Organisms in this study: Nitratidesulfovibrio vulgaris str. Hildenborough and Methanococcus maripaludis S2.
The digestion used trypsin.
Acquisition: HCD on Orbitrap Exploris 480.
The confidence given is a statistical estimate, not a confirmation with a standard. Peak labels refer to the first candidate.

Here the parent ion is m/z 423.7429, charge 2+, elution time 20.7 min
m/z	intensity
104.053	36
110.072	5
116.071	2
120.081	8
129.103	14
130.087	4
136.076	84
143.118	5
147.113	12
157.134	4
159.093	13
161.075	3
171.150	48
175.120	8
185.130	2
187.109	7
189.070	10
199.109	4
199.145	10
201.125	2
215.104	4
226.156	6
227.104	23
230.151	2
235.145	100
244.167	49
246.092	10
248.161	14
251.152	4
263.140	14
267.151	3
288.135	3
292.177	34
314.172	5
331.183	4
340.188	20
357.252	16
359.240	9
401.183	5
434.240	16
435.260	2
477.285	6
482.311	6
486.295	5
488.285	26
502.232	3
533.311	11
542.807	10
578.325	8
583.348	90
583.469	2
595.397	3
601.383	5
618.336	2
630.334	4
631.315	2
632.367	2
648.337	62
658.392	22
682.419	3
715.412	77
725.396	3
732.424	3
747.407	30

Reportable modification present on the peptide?
Modifications to report: none.

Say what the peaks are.
y1-H2O 129.103
y1-NH3 130.087
y1 147.113
imm(W) 159.093
a2 171.150
b2 199.145
y2-H2O 230.151
y2 248.161
b3 314.172
internal-DVW 401.183
y3 434.240
internal-DVWT 502.232
y4 533.311
y5-NH3 631.315
y5 648.337
y6 747.407

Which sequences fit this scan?
VVDVWTK [high]
Another precursor seems to contribute: YVPELPK/2 at m/z 423.24, with y2 244.167, b2 263.140, y3 357.252, y4 486.295, y5 583.348, y6 682.419